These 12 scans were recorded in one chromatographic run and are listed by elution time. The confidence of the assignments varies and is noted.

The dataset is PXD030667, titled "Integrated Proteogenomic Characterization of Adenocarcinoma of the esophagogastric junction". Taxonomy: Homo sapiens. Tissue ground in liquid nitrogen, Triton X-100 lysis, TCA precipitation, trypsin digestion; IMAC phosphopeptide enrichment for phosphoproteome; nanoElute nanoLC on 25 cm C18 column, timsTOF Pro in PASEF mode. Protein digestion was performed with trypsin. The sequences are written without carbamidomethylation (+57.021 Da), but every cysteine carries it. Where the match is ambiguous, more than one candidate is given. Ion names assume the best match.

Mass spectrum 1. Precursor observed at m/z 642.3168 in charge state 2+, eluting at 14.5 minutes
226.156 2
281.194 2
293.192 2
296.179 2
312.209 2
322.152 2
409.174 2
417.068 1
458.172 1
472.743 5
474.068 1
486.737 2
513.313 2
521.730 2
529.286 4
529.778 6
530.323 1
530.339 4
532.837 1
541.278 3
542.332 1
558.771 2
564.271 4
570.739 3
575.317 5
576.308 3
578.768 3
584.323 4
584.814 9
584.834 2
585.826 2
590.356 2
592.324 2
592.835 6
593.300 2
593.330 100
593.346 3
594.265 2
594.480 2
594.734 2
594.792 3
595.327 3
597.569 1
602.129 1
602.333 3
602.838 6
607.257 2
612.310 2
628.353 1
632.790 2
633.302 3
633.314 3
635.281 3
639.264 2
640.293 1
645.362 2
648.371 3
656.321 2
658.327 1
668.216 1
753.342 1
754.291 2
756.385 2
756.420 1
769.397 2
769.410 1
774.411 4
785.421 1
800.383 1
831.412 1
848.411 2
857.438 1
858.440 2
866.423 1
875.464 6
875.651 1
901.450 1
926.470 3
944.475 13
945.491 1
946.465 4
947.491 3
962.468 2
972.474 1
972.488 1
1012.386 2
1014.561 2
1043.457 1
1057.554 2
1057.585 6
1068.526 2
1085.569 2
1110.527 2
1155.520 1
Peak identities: y4 at 530.339, y5 at 645.362, y6 at 774.411, y7 at 875.464, y8^2 at 521.730, y9 at 1155.520, b5 at 639.264, b6 at 754.291, y4-NH3 at 513.313, y5-NH3 at 628.353, y6-H2O at 756.385, y7-H2O at 857.438, y7-NH3 at 858.440, y8-H3PO4 at 944.475, y8-H3PO4^2 at 472.743, y9-H3PO4 at 1057.554, y9-H3PO4^2 at 529.286, b6-H3PO4 at 656.321, b7-H3PO4 at 769.410, prec-H3PO4^2 at 593.330, prec-H2O^2 at 633.314
Call: KIS[+79.9663]TEDINKR
Certainty: 0.95
Calculated monoisotopic mass: 1282.6282 Da
Intensity explained: 49%

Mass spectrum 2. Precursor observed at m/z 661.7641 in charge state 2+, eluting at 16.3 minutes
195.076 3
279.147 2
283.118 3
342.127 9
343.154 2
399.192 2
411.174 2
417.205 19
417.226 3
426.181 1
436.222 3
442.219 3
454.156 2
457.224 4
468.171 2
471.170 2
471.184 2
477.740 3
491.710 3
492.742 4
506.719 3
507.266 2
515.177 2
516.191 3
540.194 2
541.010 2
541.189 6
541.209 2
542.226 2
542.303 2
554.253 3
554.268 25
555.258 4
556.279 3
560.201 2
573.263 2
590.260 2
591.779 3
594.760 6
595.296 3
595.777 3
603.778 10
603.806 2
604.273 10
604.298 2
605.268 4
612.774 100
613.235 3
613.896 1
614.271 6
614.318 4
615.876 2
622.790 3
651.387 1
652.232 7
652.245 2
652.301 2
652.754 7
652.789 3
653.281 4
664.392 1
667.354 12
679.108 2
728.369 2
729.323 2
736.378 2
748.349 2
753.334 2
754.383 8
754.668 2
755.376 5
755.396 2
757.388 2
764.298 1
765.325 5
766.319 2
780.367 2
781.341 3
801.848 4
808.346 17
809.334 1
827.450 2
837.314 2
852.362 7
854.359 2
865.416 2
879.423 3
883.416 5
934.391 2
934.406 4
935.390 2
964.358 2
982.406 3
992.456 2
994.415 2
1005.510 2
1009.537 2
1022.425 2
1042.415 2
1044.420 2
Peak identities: y5 at 515.177, y6 at 652.245, y7 at 765.325, y8 at 852.362, b3 at 342.127, b4 at 471.170, b7 at 808.346, b10^2 at 560.201, y5-H3PO4 at 417.205, y6-H3PO4 at 554.268, y7-H3PO4 at 667.354, y8-H3PO4 at 754.383, y9-H3PO4 at 883.416, y9-NH3 at 964.358, y9-H3PO4^2 at 442.219, y10-H3PO4^2 at 492.742, b5-H2O at 540.194, b6-H2O at 653.281, b9-H3PO4 at 934.391, prec-H3PO4^2 at 612.774, prec-H2O^2 at 652.754
Call: [-17.0265]-QETESLHGS[+79.9663]SGK
Certainty: 0.65
Next best: [-17.0265]-QETESLHGSS[+79.9663]GK, 0.30
These differ only in where the modification sits.

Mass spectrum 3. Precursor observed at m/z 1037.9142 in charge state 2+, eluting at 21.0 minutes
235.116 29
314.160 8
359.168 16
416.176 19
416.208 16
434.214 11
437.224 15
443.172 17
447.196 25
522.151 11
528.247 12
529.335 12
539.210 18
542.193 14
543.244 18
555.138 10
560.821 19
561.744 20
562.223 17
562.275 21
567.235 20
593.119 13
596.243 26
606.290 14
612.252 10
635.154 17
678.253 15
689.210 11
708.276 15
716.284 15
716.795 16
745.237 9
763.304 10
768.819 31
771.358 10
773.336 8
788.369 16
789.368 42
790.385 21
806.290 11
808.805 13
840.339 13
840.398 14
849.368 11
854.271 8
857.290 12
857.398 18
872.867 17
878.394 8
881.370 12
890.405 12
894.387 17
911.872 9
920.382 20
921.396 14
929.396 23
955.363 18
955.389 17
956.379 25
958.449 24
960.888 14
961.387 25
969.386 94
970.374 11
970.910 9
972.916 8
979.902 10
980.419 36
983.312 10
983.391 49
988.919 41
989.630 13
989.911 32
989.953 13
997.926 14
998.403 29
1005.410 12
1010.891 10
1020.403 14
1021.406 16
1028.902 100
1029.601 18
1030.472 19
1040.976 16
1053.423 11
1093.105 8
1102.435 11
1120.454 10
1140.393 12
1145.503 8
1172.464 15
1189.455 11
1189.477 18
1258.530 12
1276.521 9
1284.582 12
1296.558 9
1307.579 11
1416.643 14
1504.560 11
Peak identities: y4 at 434.214, y5 at 562.275, y7 at 788.369, y8 at 955.389, y17^2 at 969.386, b2 at 235.116, b4 at 447.196, b5 at 562.223, b9 at 1005.410, b10 at 1120.454, y4-H2O at 416.208, y7-NH3 at 771.358, y8-H3PO4 at 857.398, y14-NH3^2 at 806.290, y16-H2O^2 at 911.872, y17-H3PO4^2 at 920.382, y17-NH3^2 at 960.888, b3-H2O at 314.160, b10-H2O at 1102.435, b11-H3PO4 at 1189.477, b13-H3PO4^2 at 708.276, prec-H3PO4^2 at 988.919, prec-H2O^2 at 1028.902, internal-QEAS at 416.176, y17-NH3^2+i at 961.387
Call: HPPDDDLSQDS[+79.9663]PEQEASK
Certainty: 0.90
Calculated monoisotopic mass: 2073.8164 Da
Intensity explained: 33%

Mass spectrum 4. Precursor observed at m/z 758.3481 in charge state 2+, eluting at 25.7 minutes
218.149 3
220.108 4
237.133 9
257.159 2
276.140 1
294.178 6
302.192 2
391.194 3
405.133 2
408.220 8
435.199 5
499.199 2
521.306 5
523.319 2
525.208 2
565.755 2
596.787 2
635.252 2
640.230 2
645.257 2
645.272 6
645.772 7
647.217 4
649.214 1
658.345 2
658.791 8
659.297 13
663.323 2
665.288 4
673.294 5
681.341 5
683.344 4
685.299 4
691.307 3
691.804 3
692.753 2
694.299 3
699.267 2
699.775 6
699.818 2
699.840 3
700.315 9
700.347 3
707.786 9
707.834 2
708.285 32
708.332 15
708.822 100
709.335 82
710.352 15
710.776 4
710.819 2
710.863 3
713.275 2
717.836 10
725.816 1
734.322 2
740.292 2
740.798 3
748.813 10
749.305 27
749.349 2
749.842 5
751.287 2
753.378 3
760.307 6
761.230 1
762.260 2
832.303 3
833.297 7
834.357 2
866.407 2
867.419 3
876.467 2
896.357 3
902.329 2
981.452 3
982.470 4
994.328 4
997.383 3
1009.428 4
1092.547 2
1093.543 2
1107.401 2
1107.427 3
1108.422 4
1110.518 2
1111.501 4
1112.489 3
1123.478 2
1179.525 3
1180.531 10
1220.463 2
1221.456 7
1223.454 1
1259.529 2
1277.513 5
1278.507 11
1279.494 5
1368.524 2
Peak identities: y2 at 218.149, y8 at 876.467, y10 at 1092.547, y11 at 1259.529, y12^2 at 694.299, b2 at 257.159, b4 at 525.208, b5 at 640.230, b8 at 997.383, b8^2 at 499.199, b12^2 at 685.299, prec-H2O^2 at 749.349, prec-NH3^2 at 749.842
Call: KQS[+79.9663]TDEEVTSLAK
Certainty: 0.80
Next best: KQST[+79.9663]DEEVTSLAK, 0.10
These differ only in where the modification sits.

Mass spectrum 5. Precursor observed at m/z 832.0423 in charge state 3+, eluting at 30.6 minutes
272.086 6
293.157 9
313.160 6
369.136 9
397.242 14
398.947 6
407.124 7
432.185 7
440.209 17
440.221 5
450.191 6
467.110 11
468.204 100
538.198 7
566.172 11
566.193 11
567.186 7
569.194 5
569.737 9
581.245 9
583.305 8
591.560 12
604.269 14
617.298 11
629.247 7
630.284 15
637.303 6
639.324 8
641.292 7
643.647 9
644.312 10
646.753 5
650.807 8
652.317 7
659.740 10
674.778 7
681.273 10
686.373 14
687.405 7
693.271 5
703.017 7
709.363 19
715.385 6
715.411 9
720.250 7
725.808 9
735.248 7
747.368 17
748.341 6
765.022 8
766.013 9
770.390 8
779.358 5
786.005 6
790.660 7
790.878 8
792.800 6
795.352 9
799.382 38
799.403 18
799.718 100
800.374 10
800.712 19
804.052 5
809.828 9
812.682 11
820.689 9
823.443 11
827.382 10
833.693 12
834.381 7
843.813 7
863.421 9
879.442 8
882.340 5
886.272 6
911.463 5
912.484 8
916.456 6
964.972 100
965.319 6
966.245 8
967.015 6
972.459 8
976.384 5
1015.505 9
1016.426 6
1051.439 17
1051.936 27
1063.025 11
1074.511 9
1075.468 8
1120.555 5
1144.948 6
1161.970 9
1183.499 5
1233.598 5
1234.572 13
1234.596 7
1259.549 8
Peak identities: y7 at 686.373, y8 at 823.443, y12^2 at 583.305, y16^2 at 790.878, y19^2 at 916.456, y20^2 at 964.972, y22^2 at 1063.025, y23^2 at 1120.555, y23^3 at 747.368, b4 at 467.110, b5 at 566.193, b7 at 720.250, y18-NH3^2 at 879.442, b3-H3PO4 at 272.086, b4-H3PO4 at 369.136, b5-H3PO4 at 468.204, prec-H3PO4^3 at 799.382, prec-H3PO4^3+i at 799.718
Call: S[+79.9663]SDPVPGPPADTQPSASHPGGQSLK
Certainty: 0.65
Next best: SS[+79.9663]DPVPGPPADTQPSASHPGGQSLK, 0.20
These differ only in where the modification sits.

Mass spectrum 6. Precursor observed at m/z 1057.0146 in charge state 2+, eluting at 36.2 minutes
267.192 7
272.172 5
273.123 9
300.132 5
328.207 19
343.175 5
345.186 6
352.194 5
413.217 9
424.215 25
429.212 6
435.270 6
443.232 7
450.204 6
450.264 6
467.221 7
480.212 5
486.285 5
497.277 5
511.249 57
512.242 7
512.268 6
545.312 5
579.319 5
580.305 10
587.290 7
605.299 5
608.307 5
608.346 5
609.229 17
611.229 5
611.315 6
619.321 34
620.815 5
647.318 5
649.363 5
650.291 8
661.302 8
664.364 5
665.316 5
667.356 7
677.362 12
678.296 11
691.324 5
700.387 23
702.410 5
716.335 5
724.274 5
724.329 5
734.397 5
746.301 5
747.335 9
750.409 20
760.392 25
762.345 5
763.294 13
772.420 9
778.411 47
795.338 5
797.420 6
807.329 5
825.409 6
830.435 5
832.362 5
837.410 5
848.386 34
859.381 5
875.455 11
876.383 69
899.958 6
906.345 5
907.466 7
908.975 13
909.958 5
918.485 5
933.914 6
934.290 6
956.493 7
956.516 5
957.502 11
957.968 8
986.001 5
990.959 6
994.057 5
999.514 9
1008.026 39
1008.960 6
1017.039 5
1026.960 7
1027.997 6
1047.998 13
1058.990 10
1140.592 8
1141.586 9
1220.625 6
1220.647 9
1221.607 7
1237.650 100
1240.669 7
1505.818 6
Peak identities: y3 at 435.270, y5 at 700.387, y8 at 956.516, y10 at 1140.592, y11 at 1237.650, y11^2 at 619.321, y17^2 at 957.968, b5 at 609.229, b7 at 763.294, b8 at 876.383, y11-NH3 at 1220.625, y12-NH3^2 at 667.356, y17-H3PO4^2 at 908.975, y18-H3PO4^2 at 957.502, b4-H2O at 424.215, b5-H3PO4 at 511.249, b6-H3PO4 at 608.307, b7-H3PO4 at 665.316, b8-H3PO4 at 778.411, b9-H3PO4 at 875.455, a8 at 848.386, prec-H3PO4^2 at 1008.026, prec-H2O^2 at 1047.998, y10+i at 1141.586
Call: TPKDS[+79.9663]PGIPPSANAHQLFR
Certainty: 0.99
Calculated monoisotopic mass: 2112.0154 Da
Intensity explained: 52%

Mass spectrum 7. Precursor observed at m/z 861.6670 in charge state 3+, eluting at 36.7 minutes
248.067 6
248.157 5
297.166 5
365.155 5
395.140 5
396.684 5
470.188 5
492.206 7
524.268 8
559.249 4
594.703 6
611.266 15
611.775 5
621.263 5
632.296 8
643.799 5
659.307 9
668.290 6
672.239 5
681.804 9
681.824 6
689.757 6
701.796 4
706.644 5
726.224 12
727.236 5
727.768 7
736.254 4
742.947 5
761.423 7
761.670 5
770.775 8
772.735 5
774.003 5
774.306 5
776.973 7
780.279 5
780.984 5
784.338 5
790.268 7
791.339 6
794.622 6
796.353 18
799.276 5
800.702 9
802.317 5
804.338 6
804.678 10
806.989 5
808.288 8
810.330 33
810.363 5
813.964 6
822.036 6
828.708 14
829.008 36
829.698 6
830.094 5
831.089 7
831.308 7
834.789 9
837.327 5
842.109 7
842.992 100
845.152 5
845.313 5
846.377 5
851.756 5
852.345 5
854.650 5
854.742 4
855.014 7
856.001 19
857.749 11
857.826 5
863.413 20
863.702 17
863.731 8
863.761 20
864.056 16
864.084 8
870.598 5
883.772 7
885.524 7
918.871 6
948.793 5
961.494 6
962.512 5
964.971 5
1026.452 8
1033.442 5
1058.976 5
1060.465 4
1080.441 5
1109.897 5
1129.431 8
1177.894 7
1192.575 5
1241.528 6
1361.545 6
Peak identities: y2 at 248.157, y4 at 524.268, y9 at 1026.452, y11 at 1241.528, y11^2 at 621.263, y17^2 at 918.871, b3 at 395.140, y21-H3PO4^2 at 1129.431, b3-H3PO4 at 297.166, b10-H3PO4^2 at 492.206, b13-NH3^2 at 727.236, b14-NH3^2 at 770.775, b15-NH3^2 at 799.276, b16-H3PO4^2 at 802.317, prec-H3PO4^3 at 829.008, prec-NH3^3 at 856.001
Call: RAS[+79.9663]S[+79.9663]KGGGGYTCQSGSGWDEFTK
Certainty: 0.50
Next best: RAS[+79.9663]SKGGGGY[+79.9663]TCQSGSGWDEFTK, 0.20; RASS[+79.9663]KGGGGY[+79.9663]TCQSGSGWDEFTK, 0.05
These differ only in where the modification sits.

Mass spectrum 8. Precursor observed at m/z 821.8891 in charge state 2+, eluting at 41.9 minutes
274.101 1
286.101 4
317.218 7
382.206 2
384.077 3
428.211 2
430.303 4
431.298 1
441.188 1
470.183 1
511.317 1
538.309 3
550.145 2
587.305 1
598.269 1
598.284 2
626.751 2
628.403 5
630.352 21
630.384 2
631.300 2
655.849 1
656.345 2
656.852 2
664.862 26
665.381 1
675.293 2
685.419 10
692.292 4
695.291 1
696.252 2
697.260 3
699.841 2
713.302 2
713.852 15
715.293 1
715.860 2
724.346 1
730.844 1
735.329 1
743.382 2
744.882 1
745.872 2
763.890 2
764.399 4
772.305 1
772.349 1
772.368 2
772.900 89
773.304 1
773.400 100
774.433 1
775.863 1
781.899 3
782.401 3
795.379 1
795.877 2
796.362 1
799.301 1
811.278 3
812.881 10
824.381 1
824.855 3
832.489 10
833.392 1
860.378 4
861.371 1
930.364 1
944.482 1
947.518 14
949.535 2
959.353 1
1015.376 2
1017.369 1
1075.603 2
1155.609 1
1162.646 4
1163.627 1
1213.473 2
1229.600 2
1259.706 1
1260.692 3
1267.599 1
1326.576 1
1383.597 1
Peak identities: y3 at 317.218, y4 at 430.303, y6 at 628.403, y7 at 685.419, y8 at 832.489, y9 at 947.518, y10 at 1075.603, y10^2 at 538.309, y11 at 1162.646, y12 at 1259.706, y12^2 at 630.352, y13^2 at 713.852, b3 at 384.077, b6 at 696.252, b7 at 811.278, b9 at 1015.376, b11 at 1213.473, b12 at 1326.576, b13 at 1383.597, b13^2 at 692.292, y13-H3PO4^2 at 664.862, b3-H3PO4 at 286.101, b5-H3PO4 at 470.183, b5-H2O at 550.145, b6-H3PO4 at 598.284, b7-H3PO4 at 713.302, b8-H3PO4 at 860.378, b14-H3PO4^2 at 699.841, prec-H3PO4^2 at 772.900, prec-H2O^2 at 812.881, internal-PSKD at 428.211, prec-H3PO4^2+i at 773.400
Call: SES[+79.9663]PSKDFGPTLGLK
Certainty: 0.99
Calculated monoisotopic mass: 1641.7651 Da
Intensity explained: 81%

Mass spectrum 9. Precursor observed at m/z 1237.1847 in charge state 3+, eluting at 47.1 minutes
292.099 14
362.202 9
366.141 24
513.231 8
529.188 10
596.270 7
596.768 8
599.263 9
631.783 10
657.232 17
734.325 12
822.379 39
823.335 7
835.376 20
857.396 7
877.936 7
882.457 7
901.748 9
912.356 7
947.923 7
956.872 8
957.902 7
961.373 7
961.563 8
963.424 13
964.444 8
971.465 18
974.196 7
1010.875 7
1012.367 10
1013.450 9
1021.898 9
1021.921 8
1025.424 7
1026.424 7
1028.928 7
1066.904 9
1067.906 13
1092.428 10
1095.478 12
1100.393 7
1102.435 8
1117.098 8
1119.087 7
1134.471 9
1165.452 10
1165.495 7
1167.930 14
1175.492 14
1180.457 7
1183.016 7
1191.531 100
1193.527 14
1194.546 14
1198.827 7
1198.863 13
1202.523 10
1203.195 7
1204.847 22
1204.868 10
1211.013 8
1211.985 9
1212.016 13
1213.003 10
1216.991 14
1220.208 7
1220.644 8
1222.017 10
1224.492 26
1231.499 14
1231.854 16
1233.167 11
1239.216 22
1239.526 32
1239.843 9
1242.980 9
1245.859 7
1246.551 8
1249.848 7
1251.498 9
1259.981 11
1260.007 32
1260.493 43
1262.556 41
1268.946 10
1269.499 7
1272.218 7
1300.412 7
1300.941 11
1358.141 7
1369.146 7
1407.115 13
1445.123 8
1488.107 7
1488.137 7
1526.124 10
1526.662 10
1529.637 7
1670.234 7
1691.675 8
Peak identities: y3 at 362.202, y6 at 734.325, y7 at 835.376, y8 at 963.424, y10 at 1191.531, y10^2 at 596.270, y11 at 1262.556, y11^2 at 631.783, b8 at 912.356, b11 at 1269.499, b18^2 at 1066.904, b20^2 at 1167.930, b21^2 at 1224.492, b22^2 at 1260.007, y21-H2O^2 at 1212.016, b6-H3PO4 at 599.263, b11-H2O at 1251.498, b17-H3PO4^2 at 961.373, b21-H3PO4^2 at 1175.492, b22-H3PO4^2 at 1211.013, prec-NH3^3 at 1231.499, y10^2+i at 596.768
Call: ES[+79.9663]IAESKSPEMSMQEDCISDIAPMQTDEQTNK
Certainty: 0.45
Next best: ESIAESKS[+79.9663]PEMSMQEDCISDIAPMQTDEQTNK, 0.30; ESIAES[+79.9663]KSPEMSMQEDCISDIAPMQTDEQTNK, 0.15
These differ only in where the modification sits.

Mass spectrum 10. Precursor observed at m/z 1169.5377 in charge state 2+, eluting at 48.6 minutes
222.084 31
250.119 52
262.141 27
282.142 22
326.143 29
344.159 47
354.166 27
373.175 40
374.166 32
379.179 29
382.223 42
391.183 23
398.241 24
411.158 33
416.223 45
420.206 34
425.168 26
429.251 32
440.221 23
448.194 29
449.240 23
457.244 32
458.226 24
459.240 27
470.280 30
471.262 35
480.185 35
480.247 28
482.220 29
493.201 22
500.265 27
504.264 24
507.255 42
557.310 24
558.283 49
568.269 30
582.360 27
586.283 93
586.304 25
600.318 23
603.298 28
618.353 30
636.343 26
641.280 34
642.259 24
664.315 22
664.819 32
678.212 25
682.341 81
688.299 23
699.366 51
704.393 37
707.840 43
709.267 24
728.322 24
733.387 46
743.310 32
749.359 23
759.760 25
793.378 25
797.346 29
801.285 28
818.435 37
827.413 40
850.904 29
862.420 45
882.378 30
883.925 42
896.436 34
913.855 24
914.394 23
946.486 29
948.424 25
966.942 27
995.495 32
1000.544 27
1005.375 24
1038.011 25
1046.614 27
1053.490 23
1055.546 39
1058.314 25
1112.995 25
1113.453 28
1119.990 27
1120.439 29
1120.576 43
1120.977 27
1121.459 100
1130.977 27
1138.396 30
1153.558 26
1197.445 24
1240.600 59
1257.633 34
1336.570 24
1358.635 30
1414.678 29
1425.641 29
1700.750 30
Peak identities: y2 at 262.141, y3 at 391.183, y4 at 504.264, y6 at 704.393, y7 at 818.435, y8 at 946.486, y11 at 1257.633, b3 at 344.159, b4 at 457.244, b5 at 586.283, b6 at 699.366, b7 at 827.413, y3-H2O at 373.175, y5-NH3 at 600.318, y11-NH3 at 1240.600, y18-NH3^2 at 1053.490, b3-H2O at 326.143, b4-NH3 at 440.221, b5-H2O at 568.269, b6-NH3 at 682.341, b8-H2O at 896.436, prec-H3PO4^2 at 1120.576, internal-ELQS at 458.226
Call: NTQIELQSS[+79.9663]PDVQNSLLEDK
Certainty: 0.70
Next best: NTQIELQS[+79.9663]SPDVQNSLLEDK, 0.30
These differ only in where the modification sits.

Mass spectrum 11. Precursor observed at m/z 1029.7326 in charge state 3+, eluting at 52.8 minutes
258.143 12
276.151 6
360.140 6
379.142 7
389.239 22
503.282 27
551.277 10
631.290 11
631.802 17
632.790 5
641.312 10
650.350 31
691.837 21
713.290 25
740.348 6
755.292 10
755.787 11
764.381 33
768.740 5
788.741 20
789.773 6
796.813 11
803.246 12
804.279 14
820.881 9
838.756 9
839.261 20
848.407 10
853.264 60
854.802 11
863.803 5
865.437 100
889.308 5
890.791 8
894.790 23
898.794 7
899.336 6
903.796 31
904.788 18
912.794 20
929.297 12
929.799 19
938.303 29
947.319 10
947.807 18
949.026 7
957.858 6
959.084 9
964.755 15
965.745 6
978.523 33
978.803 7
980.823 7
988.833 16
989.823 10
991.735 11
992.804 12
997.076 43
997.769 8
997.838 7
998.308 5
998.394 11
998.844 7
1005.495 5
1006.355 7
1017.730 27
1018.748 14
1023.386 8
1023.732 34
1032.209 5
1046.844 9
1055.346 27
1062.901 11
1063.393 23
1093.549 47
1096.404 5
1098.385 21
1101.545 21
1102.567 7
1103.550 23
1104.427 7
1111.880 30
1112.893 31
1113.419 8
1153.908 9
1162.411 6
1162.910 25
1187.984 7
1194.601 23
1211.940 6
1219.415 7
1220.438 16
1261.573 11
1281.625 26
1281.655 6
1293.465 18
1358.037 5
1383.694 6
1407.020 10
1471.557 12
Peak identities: y2 at 276.151, y3 at 389.239, y4 at 503.282, y5 at 650.350, y6 at 764.381, y7 at 865.437, y8 at 978.523, y9 at 1093.549, y10 at 1194.601, y11 at 1281.625, y11^2 at 641.312, y12^2 at 691.837, y14^2 at 820.881, y20^2 at 1187.984, b6 at 713.290, b13^2 at 788.741, b14^2 at 853.264, b15^2 at 903.796, b16^2 at 947.319, b17^2 at 997.838, b18^2 at 1055.346, b19^2 at 1111.880, b20^2 at 1162.411, b21^2 at 1219.415, y2-H2O at 258.143, y7-NH3 at 848.407, b14-H3PO4^2 at 804.279, b15-H3PO4^2 at 854.802, b15-H2O^2 at 894.790, b16-H2O^2 at 938.303, b17-H2O^2 at 988.833, b18-H3PO4^2 at 1006.355, b19-H3PO4^2 at 1062.901, b20-H3PO4^2 at 1113.419, prec-H3PO4^3 at 997.076, prec-H2O^3 at 1023.732, internal-EET at 360.140
Call: M[+15.9949]ADHLEGLS[+79.9663]S[+79.9663]DDEETSTDITNFNLEK
Certainty: 0.98
Calculated monoisotopic mass: 3086.1989 Da
Intensity explained: 54%

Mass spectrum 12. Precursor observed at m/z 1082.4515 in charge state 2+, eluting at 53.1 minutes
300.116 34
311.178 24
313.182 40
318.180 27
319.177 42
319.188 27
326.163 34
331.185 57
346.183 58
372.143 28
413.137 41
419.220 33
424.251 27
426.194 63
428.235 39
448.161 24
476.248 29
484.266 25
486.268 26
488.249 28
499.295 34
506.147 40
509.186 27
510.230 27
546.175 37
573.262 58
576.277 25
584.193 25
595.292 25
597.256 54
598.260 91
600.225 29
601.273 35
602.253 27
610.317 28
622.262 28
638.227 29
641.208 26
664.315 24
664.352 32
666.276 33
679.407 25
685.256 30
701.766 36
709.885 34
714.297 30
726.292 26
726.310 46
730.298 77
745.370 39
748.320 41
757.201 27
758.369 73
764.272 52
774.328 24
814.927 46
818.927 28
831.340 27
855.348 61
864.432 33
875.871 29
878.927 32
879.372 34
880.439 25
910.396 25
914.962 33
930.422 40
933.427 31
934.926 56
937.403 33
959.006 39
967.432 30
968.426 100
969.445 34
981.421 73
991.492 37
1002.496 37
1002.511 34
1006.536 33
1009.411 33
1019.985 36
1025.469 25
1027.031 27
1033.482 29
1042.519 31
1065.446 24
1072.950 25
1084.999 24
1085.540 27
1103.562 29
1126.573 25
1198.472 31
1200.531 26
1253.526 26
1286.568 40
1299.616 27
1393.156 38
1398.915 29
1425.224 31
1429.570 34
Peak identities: y4 at 510.230, y5 at 597.256, y6 at 726.310, y7 at 855.348, y8 at 968.426, y10 at 1200.531, b3 at 318.180, b7 at 748.320, b10 at 1065.446, y3-H3PO4 at 313.182, y5-H3PO4 at 499.295, y11-H3PO4^2 at 595.292, b6-H2O at 601.273, b7-H2O at 730.298, prec-H3PO4^2 at 1033.482
Call: FGLEGDEESTMLEESVS[+79.9663]PK
Certainty: 0.98
Calculated monoisotopic mass: 2162.8967 Da
Intensity explained: 18%